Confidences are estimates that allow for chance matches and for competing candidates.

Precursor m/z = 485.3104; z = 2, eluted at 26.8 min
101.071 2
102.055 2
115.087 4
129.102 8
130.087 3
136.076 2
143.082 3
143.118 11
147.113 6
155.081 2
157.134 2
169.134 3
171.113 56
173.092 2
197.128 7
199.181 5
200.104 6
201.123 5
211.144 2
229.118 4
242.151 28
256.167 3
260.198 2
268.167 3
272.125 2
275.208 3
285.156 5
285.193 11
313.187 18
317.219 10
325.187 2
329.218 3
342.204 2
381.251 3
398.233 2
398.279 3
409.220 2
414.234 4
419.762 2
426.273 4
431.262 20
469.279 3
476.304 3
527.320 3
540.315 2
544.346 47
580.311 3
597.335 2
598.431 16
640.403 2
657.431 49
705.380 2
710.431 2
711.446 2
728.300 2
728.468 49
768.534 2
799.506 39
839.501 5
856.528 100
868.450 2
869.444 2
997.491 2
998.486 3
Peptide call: LGAAIINGLK 99%
Elemental formula: C44H80N12O12
Error: +4.5 ppm
Intensity explained: 83%
Bond coverage: 9 of 9
Neutral mass: 968.606 Da
Order taken from the database: none
Assignments: 115.087 [int AA-CO]; 129.102 [y1-H2O]; 130.087 [y1-NH3]; 143.082 [int AA]; 143.118 [a2]; 147.113 [y1]; 171.113 [b2]; 200.104 [int GAA]; 242.151 [b3]; 256.167 [int AAI]; 260.198 [y2]; 285.156 [int ING]; 285.193 [a4]; 313.187 [b4]; 317.219 [y3]; 329.218 [y6++]; 398.279 [a5]; 414.234 [y4-NH3]; 426.273 [b5]; 431.262 [y4]; 476.304 [precursor-H2O++]; 527.320 [y5-NH3]; 544.346 [y5]; 640.403 [y6-NH3]; 657.431 [y6]; 711.446 [y7-NH3]; 728.468 [y7]; 799.506 [y8]; 839.501 [y9-NH3]; 856.528 [y9]

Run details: Species in the dataset: Nitratidesulfovibrio vulgaris str. Hildenborough and Methanococcus maripaludis S2. The sample: treatment: monoculture; material: whole cells; medium: CCMA medium, anaerobic, 37 °C; time: stationary phase. The protease used was trypsin. MS2 spectra: HCD, acquired on Orbitrap Exploris 480.